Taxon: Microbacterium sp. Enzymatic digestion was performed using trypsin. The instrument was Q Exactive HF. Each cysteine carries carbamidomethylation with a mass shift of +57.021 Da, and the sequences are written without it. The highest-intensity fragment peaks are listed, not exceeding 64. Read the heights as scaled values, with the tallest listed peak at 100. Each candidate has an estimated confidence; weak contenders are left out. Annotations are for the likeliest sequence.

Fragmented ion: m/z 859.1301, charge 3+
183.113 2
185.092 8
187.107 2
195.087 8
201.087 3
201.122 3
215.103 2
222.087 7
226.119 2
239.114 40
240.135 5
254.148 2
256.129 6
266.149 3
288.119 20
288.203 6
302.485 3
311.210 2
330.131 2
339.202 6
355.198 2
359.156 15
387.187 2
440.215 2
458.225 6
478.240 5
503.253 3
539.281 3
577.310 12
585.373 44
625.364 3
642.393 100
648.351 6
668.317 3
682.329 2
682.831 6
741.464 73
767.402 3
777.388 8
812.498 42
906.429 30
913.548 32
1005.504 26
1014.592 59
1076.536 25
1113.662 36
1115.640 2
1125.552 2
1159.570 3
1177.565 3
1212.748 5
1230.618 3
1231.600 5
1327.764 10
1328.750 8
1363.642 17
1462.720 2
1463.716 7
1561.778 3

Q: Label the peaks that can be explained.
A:
642.393	y6
741.464	y7
1014.592	y10
585.373	y5
812.498	y8
239.114	b2
1113.662	y11
913.548	y9
906.429	b9
1005.504	b10
1076.536	b11
288.119	internal TAD
1363.642	b14
359.156	internal ATAD
577.310	b6
1327.764	y13
777.388	b8
339.202	internal PAAV
648.351	b7
288.203	y2
256.129	internal GPT
478.240	b5
240.135	internal PAA
503.253	b10(2+)
1561.778	b16
1230.618	b13-18
1159.570	b12-18
201.122	internal VT
201.087	internal AE
625.364	y6-17
539.281	internal PAAVAE
254.148	internal VGP
330.131	internal AEE
682.329	b14(2+)
355.198	internal VGPT
387.187	internal TADV
215.103	internal DV
1462.720	b15
183.113	internal VT-18
187.107	internal DV-28

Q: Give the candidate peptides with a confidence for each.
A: THPAAVAEEVATADVVTTAVGPTVLR
Assignment confidence: almost certain, 99%